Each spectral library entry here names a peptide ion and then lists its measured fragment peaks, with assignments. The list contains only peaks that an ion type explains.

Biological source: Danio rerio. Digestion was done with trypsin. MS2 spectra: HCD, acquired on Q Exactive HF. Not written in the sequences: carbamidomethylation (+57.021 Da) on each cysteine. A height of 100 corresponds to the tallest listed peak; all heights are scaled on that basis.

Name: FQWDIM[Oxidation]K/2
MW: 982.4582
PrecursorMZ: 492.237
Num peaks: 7
147.114 43 y1
159.092 23 imm. W
259.107 51 b2-NH3
276.135 73 b2
294.151 42 y2
407.234 31 y3
708.336 100 y5
ID confidence: fairly confident

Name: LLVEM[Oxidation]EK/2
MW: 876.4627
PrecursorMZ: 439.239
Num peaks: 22
147.113 7 y1
185.165 10 int. LV-CO
199.181 83 a2
213.160 3 int. LV
227.176 30 b2
229.119 3 int. VE
258.147 3 y2-H2O
259.075 2 int. EM[Oxidation]-H2O
276.155 4 y2
277.087 5 int. EM[Oxidation]
326.158 2 y5^2+
359.195 8 y3-CH4SO
376.154 4 int. VEM[Oxidation]
423.191 15 y3
488.234 8 y4-CH4SO
505.197 2 int. VEM[Oxidation]E
534.224 6 y4-H2O
552.234 24 y4
587.304 51 y5-CH4SO
633.291 2 y5-H2O
651.302 100 y5
700.387 14 y6-CH4SO
ID confidence: confident